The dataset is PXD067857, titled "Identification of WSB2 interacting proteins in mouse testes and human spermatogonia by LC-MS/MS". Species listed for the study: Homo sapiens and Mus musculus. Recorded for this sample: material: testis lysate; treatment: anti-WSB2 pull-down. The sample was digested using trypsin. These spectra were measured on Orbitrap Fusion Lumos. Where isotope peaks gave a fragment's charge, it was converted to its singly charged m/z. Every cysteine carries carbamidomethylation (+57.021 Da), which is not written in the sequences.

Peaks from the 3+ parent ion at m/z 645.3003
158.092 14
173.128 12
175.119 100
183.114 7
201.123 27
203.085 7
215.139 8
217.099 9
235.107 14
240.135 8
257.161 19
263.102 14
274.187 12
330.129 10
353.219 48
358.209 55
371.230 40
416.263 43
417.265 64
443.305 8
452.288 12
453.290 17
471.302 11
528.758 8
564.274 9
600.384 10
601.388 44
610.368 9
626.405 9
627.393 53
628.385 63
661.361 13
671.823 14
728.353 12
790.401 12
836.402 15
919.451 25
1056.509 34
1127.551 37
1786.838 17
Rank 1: FDSELSQAHEETQREK
Confidence: 99%
Modified residues: none
Theoretical neutral mass: 1932.8813 Da
Precursor error: -1.2 ppm
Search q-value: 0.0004
Protein match: Unconventional myosin-XVIIIa (Myo18a, Q9JMH9)
Measured neutral mass: 1932.879 Da
Order not shown by the fragments: S3-E4, S6-Q7, T12-K16
Assigned peaks: a2 = 235.11 | b2 = 263.10 | y8 2+ = 528.76 | y9 2+ = 564.27 | y5 = 661.36 | y11 2+ = 671.82 | y12 2+ = 728.35 | y6 = 790.40 | y14 2+ = 836.40 | y7 = 919.45 | y8 = 1056.51 | y9 = 1127.55 | y15 = 1786.84